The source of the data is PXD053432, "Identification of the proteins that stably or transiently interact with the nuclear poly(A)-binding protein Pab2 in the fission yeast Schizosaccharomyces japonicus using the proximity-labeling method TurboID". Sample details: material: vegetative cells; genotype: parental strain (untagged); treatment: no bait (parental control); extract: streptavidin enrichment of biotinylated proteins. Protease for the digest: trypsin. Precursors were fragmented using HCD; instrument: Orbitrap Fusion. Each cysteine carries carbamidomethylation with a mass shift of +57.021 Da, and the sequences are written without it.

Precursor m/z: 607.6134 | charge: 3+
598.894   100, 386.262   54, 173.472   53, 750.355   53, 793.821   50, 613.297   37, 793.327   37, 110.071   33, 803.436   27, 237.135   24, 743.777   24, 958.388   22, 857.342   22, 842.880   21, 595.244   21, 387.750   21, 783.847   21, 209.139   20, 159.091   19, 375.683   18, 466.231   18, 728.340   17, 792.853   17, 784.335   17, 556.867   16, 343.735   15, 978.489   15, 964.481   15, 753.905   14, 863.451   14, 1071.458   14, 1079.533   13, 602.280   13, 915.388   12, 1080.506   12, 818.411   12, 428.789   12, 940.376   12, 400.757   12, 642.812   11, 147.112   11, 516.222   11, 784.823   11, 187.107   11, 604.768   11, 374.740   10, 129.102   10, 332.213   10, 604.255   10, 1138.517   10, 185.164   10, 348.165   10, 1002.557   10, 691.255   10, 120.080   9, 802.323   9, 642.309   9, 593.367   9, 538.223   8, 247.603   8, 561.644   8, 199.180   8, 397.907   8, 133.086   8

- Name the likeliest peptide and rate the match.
  HVEGDGFDTIHFFGDK [0.99]

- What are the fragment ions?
  110.071,H immonium
120.080,F immonium
129.102,y1-H2O
147.112,y1
209.139,a2
237.135,b2
348.165,b3-H2O
375.683,y6^2+
466.231,y4
538.223,b5
595.244,b6
604.768,b11^2+
613.297,y5
642.309,y11^2+
642.812,y11^2+ iso1
728.340,y13^2+
750.355,y6
783.847,y14-H2O^2+
784.335,y14-NH3^2+
792.853,y14^2+
857.342,b8
863.451,y7
940.376,b9-H2O
958.388,b9
964.481,y8
1071.458,b10
1079.533,y9

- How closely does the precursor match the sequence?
  The m/z should be 607.6128 in theory, so the error is +1.0 ppm.

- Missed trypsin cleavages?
  The peptide contains none.

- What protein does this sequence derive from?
  Phosphomannomutase (pmm1, B6K160), residues 206 to 221.